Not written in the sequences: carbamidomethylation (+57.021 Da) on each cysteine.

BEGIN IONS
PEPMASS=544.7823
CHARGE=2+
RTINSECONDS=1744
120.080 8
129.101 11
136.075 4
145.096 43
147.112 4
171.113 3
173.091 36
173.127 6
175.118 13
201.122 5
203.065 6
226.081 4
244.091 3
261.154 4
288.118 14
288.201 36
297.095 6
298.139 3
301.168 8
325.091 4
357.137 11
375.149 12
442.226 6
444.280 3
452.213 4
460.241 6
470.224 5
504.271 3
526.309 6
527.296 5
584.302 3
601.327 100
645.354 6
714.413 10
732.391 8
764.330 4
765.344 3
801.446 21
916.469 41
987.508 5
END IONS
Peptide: TADSLPTDLR 99%
Calculated monoisotopic mass: 1087.5510 Da; Error: -0.8 ppm; Matched intensity: 78%; Backbone bonds with an ion: 8 of 9; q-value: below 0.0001; From protein: CED-5 (ced-5, G5EEN3); Residues: 1483-1492; Observed mass: 1087.550 Da
Assigned peaks: 145.096 is a2 | 173.091 is b2 | 173.127 is internal SL-CO | 175.118 is y1 | 201.122 is internal SL | 203.065 is internal DS | 288.118 is b3 | 288.201 is y2 | 301.168 is y5 2+ | 357.137 is b4-H2O | 375.149 is b4 | 470.224 is b5-H2O | 504.271 is y4 | 584.302 is y5-NH3 | 601.327 is y5 | 714.413 is y6 | 801.446 is y7 | 916.469 is y8 | 987.508 is y9

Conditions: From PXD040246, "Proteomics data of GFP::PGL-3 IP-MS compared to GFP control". Species of origin: Caenorhabditis elegans. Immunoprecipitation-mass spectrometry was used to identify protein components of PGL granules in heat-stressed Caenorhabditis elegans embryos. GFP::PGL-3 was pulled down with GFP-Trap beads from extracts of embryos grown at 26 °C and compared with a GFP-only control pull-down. The sample: material: embryos; treatment: heat stress (26 °C); extract: GFP-Trap immunoprecipitation. Digestion of the proteins employed trypsin. Acquisition details: instrument Orbitrap Exploris 480, fragmentation HCD.